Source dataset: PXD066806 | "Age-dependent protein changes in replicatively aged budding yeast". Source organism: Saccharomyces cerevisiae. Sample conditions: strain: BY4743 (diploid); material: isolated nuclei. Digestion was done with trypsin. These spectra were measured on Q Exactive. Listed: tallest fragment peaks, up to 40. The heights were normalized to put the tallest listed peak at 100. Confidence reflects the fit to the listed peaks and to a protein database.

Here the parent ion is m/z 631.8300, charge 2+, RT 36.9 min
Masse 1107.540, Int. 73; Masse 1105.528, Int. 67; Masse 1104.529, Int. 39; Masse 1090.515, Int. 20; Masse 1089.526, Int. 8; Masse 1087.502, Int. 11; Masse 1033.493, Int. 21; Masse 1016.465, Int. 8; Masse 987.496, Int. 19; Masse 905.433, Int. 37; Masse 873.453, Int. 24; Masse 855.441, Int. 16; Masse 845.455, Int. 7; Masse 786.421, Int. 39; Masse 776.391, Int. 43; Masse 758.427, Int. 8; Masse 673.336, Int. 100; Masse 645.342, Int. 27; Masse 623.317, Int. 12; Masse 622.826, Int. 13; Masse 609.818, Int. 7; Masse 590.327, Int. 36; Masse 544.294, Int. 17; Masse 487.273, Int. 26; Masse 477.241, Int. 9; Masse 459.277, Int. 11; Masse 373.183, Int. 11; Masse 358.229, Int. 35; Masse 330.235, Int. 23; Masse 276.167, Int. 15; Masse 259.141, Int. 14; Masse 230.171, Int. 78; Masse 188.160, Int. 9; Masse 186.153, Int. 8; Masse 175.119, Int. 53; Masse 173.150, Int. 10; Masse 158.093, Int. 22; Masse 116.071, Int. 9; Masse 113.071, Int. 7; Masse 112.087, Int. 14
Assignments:
175.119 y1
276.167 y2
477.241 y4
590.327 y5
776.391 y7
905.433 y8
358.229 b1
487.273 b2
544.294 b3
673.336 b4
786.421 b5
873.453 b6
987.496 b7
158.093 y1-NH3
259.141 y2-NH3
373.183 y3-NH3
855.441 b6-H2O
330.235 a1
459.277 a2
645.342 a4
758.427 a5
845.455 a6
622.826 p-H2O++
623.317 p-NH3++
112.087 Imm-R-NH3
230.171 intact tag
Suggested sequence: (tmt)-QEGELSNTR (confidence 99%)
Calculated monoisotopic mass: 1261.6465 Da; Explained intensity: 70%; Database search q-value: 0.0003; Taxon: Saccharomyces cerevisiae; Measured neutral mass: 1261.645 Da; Order taken from the database: none